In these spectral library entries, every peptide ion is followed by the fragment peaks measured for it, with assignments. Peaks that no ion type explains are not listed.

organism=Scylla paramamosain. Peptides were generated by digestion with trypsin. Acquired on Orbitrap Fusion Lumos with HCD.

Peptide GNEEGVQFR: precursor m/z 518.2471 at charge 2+
101.071	16	immonium Q
102.055	28	immonium E
112.087	24	immonium R-NH3
120.081	35	immonium F
155.045	14	b2-NH3
157.108	15	y1-H2O
158.093	30	y1-NH3
172.072	16	b2
175.119	100	y1
284.088	9	b3-NH3
322.187	13	y2
450.246	19	y3
606.336	39	y5
735.378	13	y6
Confidence: 99%